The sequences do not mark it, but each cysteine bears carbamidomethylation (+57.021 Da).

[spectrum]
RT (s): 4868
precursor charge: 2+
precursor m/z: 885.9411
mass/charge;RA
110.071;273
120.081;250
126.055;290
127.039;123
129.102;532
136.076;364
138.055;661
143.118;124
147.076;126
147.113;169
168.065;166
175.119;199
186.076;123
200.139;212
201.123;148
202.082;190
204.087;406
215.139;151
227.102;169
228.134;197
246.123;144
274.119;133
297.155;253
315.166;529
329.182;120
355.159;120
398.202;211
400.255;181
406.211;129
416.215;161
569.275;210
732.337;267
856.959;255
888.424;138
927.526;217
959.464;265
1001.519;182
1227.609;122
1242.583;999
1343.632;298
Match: ISNITPADAGVYYCVK
Conf.: 0.99
PTMs: only the fixed ones; Mass error: +1.0 ppm; Matched intensity: 50%; Neutral mass: 1769.868 Da; Order not fixed by the main ion series: I1-S2, P6-D8, G10-V11, C14-V15
Interpreted peaks:
129.10  y1-H2O
136.08  Y immonium
147.11  y1
201.12  b2
228.13  int. AGV
297.16  b3-H2O
315.17  b3
329.18  int. NIT
355.16  int. PADA
406.21  y3
416.22  int. SNIT
569.28  y4
732.34  y5
888.42  y7
959.46  y8
1242.58  y11
1343.63  y12

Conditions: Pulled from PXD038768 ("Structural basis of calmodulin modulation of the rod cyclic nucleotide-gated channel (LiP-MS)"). Derived from Bos taurus. Rod outer segments in LiP buffer, calmodulin titration, 5 min proteinase K or water, boiled, deoxycholate, TCEP/iodoacetamide, trypsin/Lys-C, C18 cleanup; Easy-nLC 1200 C18 120 min gradient, Orbitrap Exploris 480, 41-window DIA; pooled DDA for library. Conditions of this sample: material: rod outer segment membranes. Peptides were generated by digestion with trypsin. Setup: Orbitrap Exploris 480, HCD.